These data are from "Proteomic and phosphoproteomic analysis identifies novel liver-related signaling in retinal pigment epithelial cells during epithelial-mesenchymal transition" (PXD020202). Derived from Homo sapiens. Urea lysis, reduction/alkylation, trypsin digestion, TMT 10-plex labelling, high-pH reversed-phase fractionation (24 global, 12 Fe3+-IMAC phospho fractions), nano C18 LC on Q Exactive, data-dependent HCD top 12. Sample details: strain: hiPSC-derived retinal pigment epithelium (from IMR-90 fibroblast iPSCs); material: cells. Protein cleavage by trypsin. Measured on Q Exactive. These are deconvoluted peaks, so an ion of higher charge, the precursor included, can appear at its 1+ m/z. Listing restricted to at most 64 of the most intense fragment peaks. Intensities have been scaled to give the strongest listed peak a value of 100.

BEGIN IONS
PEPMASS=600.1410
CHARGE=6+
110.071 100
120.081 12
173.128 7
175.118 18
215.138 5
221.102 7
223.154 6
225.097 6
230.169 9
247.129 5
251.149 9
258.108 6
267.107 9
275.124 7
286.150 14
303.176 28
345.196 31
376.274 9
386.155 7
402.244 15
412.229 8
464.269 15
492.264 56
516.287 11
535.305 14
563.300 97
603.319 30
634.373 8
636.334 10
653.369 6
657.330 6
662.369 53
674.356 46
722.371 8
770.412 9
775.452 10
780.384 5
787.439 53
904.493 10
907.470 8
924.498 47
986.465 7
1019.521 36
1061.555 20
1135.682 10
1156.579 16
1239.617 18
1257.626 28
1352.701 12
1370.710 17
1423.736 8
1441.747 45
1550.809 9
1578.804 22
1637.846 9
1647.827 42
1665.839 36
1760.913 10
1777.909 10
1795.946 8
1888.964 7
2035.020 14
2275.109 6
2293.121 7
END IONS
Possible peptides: {"(+229.16)-DFAVLEDHTLAHSLQEQEIEHHLASNVQR": "99%"}
Chemical formula: C153[13C]4H244N45[15N]O51
Share of listed intensity explained: 91%
Bonds covered: 24 of 28
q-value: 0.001
Taxon: Homo sapiens
Neutral mass: 3594.802 Da
Residues whose order the peaks leave open: L14-Q15, E16-E18, I19-E20
Peaks accounted for:
imm H: 110.07
imm F: 120.08
y1: 175.12
internal TL: 215.14
internal HL-CO: 223.15
internal HS: 225.10
intact tag: 230.17
internal HH-CO: 247.13
internal HL: 251.15
internal QE: 258.11
internal EH: 267.11
internal HH: 275.12
y2-NH3: 286.15
y2: 303.18
b1: 345.20
y3: 402.24
a2: 464.27
b2: 492.26
y4: 516.29
a3: 535.31
b3: 563.30
y5: 603.32
a4: 634.37
b15^3+: 636.33
y6-NH3: 657.33
b4: 662.37
y6: 674.36
y7-NH3: 770.41
b5: 775.45
y7: 787.44
b6: 904.49
y8-NH3: 907.47
y8: 924.50
b7: 1019.52
y9: 1061.56
b8: 1156.58
b9-H2O: 1239.62
b9: 1257.63
b10-H2O: 1352.70
b10: 1370.71
b11-H2O: 1423.74
b11: 1441.75
a12: 1550.81
b12: 1578.80
a13: 1637.85
b13-H2O: 1647.83
b13: 1665.84
b14-H2O: 1760.91
b15-H2O: 1888.96
b18-H2O: 2275.11
b18: 2293.12